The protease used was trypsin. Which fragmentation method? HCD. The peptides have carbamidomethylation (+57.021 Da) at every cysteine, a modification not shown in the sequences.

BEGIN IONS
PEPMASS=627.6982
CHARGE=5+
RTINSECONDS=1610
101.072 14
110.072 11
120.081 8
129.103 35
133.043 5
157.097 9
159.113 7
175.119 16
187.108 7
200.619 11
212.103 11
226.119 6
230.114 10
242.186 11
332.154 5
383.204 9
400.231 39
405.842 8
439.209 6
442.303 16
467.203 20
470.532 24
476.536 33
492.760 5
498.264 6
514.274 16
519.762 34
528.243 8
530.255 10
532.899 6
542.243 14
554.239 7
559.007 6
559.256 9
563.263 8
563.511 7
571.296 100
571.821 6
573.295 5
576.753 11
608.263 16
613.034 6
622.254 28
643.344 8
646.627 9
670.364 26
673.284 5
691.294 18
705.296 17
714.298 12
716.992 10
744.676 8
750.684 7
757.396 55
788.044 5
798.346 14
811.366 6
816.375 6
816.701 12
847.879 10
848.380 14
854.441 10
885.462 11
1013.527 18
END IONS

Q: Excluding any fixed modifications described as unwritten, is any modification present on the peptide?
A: Yes. Modification list: cyclisation to pyroglutamate on the N-terminus.

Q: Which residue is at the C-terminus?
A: Arginine, written R.

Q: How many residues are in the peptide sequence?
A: 29 residues long.

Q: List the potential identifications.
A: [Gln->pyro-Glu]-QAFHSHPGTHCPSPAVKDPNTQSVGNPQR (confident, 99%)

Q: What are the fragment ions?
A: [(175.119, "y1"), (400.231, "y3"), (200.619, "y3 2+"), (514.274, "y4"), (571.296, "y5"), (670.364, "y6"), (757.396, "y7"), (885.462, "y8"), (854.441, "y16 2+"), (467.203, "b4"), (554.239, "b5"), (691.294, "b6"), (542.243, "b10 2+"), (622.254, "b11 2+"), (714.298, "b13 2+"), (476.536, "b13 3+"), (798.346, "b15 2+"), (847.879, "b16 2+"), (646.627, "b18 3+"), (716.992, "b20 3+"), (750.684, "b21 3+"), (383.204, "y3-NH3"), (673.284, "b6-H2O"), (705.296, "b13-H2O 2+"), (439.209, "a4"), (129.103, "int. VG-CO"), (157.097, "int. VG"), (159.113, "int. SV-CO"), (187.108, "int. SV"), (212.103, "int. PN"), (226.119, "int. PQ"), (230.114, "int. TQ"), (528.243, "int. PNTQS"), (101.072, "imm(Q)"), (110.072, "imm(H)"), (120.081, "imm(F)"), (133.043, "imm(C(cam))"), (848.380, "b16 2+ isotope")]

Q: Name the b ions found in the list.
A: b4, b5, b6, b10, b11, b13, b15, b16, b18, b20 and b21.

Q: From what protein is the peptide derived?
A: GTPase Era, mitochondrial (ERAL1, O75616), residues 268 to 296.